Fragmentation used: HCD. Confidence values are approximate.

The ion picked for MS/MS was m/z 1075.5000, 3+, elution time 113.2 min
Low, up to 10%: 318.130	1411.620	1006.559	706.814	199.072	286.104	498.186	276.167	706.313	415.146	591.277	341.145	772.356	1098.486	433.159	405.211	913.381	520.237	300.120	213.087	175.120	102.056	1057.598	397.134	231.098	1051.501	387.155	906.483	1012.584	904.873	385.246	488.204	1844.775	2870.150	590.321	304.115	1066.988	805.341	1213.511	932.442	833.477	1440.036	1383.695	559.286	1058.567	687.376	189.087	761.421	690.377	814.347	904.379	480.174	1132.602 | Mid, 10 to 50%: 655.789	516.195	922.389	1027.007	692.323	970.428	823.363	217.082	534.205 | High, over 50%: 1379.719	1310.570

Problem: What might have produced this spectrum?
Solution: {"SKSQEMVHLVNKESSETPDQFMTADETR": "99%"}

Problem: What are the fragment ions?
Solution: 102.056 (E immonium), 175.120 (y1), 276.167 (y2), 286.104 (int ESS-H2O), 300.120 (int SET-H2O), 304.115 (int ESS), 318.130 (int SET), 341.145 (int PDQ), 405.211 (y3), 433.159 (int ESSE), 520.237 (y4), 591.277 (y5), 655.789 (y11++), 692.323 (y6), 706.313 (y12++), 706.814 (y12++ isotope), 814.347 (y14++), 823.363 (y7), 913.381 (y16-H2O++), 922.389 (y16++), 970.428 (y8), 1098.486 (y9), 1213.511 (y10), 1310.570 (y11), 1411.620 (y12)

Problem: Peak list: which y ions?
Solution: y1, y2, y3, y4, y5, y6, y7, y8, y9, y10, y11, y12, y14 and y16.

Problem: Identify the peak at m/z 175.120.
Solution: Assignment for m/z 175.120: y1, i.e. the last residue (R), charge 1+.